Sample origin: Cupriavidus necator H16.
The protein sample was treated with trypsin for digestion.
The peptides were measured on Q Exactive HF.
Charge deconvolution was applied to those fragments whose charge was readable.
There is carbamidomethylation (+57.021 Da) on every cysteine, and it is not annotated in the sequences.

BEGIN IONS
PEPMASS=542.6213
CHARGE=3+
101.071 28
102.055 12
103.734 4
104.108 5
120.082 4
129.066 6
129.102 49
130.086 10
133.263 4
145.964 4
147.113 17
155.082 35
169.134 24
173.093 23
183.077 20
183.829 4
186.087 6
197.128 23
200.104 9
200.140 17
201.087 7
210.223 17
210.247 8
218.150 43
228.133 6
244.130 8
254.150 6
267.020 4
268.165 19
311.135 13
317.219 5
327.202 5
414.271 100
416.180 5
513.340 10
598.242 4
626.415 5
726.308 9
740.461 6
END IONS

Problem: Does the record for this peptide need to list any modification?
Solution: The answer is no.

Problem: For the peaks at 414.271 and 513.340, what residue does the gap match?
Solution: The spacing comes out at 99.069. That corresponds to valine (V), residue mass 99.068.

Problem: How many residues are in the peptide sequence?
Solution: Residues: 16.

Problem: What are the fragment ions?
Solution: y1 (147.113); y2 (218.150); y3 (317.219); y4 (414.271); y5 (513.340); y6 (626.415); y7 (740.461); b2 (201.087); y1-H2O (129.102); y1-NH3 (130.086); y2-H2O (200.140); b2-H2O (183.077); b3-H2O (311.135); b7-H2O (726.308); a1 (102.055); a2 (173.093); int. VP-CO (169.134); int. QG (186.087); int. VP (197.128); int. AQ (200.104); int. NL (228.133); int. DK (244.130); int. PVA (268.165); int. NLV (327.202); int. GDKD (416.180); imm(Q) (101.071)

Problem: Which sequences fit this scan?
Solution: EAQGDKDAANLVPVAK [0.99]

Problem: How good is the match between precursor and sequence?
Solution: Since the calculated m/z is 542.6213, the error works out to 0.0 ppm.

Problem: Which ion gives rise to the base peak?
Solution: Ion y4 is the peak at m/z 414.271: the last 4 residues (PVAK), charge 1+.